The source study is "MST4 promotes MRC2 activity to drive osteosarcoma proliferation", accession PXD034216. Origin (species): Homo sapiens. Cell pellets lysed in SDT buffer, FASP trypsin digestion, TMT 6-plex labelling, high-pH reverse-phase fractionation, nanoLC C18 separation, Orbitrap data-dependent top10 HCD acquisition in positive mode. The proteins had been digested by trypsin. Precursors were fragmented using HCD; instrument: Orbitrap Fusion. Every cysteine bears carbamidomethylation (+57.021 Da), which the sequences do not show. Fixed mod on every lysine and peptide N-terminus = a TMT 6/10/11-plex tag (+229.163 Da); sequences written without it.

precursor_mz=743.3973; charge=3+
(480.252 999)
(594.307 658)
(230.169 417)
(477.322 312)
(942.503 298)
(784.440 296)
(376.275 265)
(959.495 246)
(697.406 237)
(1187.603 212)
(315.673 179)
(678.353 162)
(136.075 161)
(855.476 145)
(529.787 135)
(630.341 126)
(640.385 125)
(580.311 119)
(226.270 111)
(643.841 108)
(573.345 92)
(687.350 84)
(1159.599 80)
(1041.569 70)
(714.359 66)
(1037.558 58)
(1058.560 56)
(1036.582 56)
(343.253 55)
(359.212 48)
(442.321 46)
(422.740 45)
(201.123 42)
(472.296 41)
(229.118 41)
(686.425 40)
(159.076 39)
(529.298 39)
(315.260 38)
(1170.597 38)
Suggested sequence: REDTLDVEVSASGYTK - 99%
Elemental formula: C90[13C]8H160N22[15N]2O34
Calculated mass: 2227.1738 Da
Error: -1.7 ppm
Intensity explained: 87%
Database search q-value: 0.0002
From protein: Serine/threonine-protein kinase RIO2 (RIOK2, Q9BVS4)
Position in protein: 292-307
Measured neutral mass: 2227.170 Da
Residues whose order the peaks leave open: R1-D3, T4-L5
Matched peaks:
| m/z | ion |
|---|---|
| 376.275 | y1 |
| 477.322 | y2 |
| 640.385 | y3 |
| 697.406 | y4 |
| 784.440 | y5 |
| 855.476 | y6 |
| 942.503 | y7 |
| 1041.569 | y8 |
| 630.341 | b3 |
| 315.673 | b3++ |
| 422.740 | b5++ |
| 959.495 | b6 |
| 480.252 | b6++ |
| 1058.560 | b7 |
| 529.787 | b7++ |
| 1187.603 | b8 |
| 594.307 | b8++ |
| 643.841 | b9++ |
| 687.350 | b10++ |
| 714.359 | b4-NH3 |
| 678.353 | b10-H2O++ |
| 159.076 | int SA |
| 201.123 | int LD-CO |
| 229.118 | int LD |
| 136.075 | imm Y |
| 230.169 | tag ion |